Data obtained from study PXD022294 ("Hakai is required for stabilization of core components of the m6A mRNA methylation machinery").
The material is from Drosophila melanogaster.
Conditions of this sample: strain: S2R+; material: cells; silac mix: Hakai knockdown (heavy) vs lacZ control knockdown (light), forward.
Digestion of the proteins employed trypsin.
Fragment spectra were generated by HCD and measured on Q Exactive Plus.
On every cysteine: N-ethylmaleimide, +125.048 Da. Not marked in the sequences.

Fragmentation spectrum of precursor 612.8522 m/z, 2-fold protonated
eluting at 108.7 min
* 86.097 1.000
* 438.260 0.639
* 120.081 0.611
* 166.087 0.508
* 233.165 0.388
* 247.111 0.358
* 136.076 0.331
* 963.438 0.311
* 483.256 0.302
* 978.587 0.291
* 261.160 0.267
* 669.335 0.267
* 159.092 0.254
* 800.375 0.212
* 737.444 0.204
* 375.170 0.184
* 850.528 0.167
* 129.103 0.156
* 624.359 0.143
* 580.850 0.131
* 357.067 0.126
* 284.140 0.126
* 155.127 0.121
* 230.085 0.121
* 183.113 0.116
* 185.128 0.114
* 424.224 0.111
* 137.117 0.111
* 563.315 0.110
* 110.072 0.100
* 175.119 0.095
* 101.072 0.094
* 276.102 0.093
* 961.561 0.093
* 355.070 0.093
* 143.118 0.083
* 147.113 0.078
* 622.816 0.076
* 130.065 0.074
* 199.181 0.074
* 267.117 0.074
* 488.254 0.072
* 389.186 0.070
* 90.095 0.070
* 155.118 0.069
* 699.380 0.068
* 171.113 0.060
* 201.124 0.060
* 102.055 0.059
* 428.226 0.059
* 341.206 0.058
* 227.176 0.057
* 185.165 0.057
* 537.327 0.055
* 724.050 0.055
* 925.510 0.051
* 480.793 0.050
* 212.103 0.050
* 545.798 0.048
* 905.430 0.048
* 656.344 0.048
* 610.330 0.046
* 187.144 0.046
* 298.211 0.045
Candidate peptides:
1) VM[Oxidation]QLLSVPWK[Label:13C(6)15N(2)] (prob. 0.99)
Chemical formula: C51[13C]6H93N11[15N]2O14S
Calculated monoisotopic mass: 1223.6828 Da
Error: +5.8 ppm
Intensity explained: 43%
Source protein: Phenylalanine--tRNA ligase beta subunit (beta-PheRS, Q9VCA5)
Location: 516-525
Protein's organism: Drosophila melanogaster
Neutral mass: 1223.690 Da
Order not shown by the fragments: none
Fragment annotation:
* 86.097 1.000 = Imm-L/I
* 438.260 0.639 = y(3)
* 120.081 0.611 = unknown
* 166.087 0.508 = unknown
* 233.165 0.388 = unknown
* 247.111 0.358 = b(2)
* 136.076 0.331 = unknown
* 963.438 0.311 = unknown
* 483.256 0.302 = unknown
* 978.587 0.291 = y(8)
* 261.160 0.267 = unknown
* 669.335 0.267 = unknown
* 159.092 0.254 = Imm-W
* 800.375 0.212 = unknown
* 737.444 0.204 = y(6)
* 375.170 0.184 = b(3)
* 850.528 0.167 = y(7)
* 129.103 0.156 = unknown
* 624.359 0.143 = y(5)
* 580.850 0.131 = p-CH4SO^2
* 357.067 0.126 = unknown
* 284.140 0.126 = unknown
* 155.127 0.121 = y(1)
* 230.085 0.121 = unknown
* 183.113 0.116 = b(2)-CH4SO
* 185.128 0.114 = unknown
* 424.224 0.111 = unknown
* 137.117 0.111 = y(1)-H2O
* 563.315 0.110 = y(9)^2
* 110.072 0.100 = unknown
* 175.119 0.095 = unknown
* 101.072 0.094 = Imm-Q
* 276.102 0.093 = unknown
* 961.561 0.093 = y(8)-NH3
* 355.070 0.093 = unknown
* 143.118 0.083 = unknown
* 147.113 0.078 = unknown
* 622.816 0.076 = unknown
* 130.065 0.074 = unknown
* 199.181 0.074 = unknown
* 267.117 0.074 = unknown
* 488.254 0.072 = b(4)
* 389.186 0.070 = internal M[Oxidation]QL
* 90.095 0.070 = unknown
* 155.118 0.069 = unknown
* 699.380 0.068 = unknown
* 171.113 0.060 = unknown
* 201.124 0.060 = unknown
* 102.055 0.059 = unknown
* 428.226 0.059 = unknown
* 341.206 0.058 = y(2)
* 227.176 0.057 = unknown
* 185.165 0.057 = unknown
* 537.327 0.055 = y(4)
* 724.050 0.055 = unknown
* 925.510 0.051 = unknown
* 480.793 0.050 = y(8)-H2O^2
* 212.103 0.050 = unknown
* 545.798 0.048 = unknown
* 905.430 0.048 = unknown
* 656.344 0.048 = unknown
* 610.330 0.046 = unknown
* 187.144 0.046 = unknown
* 298.211 0.045 = unknown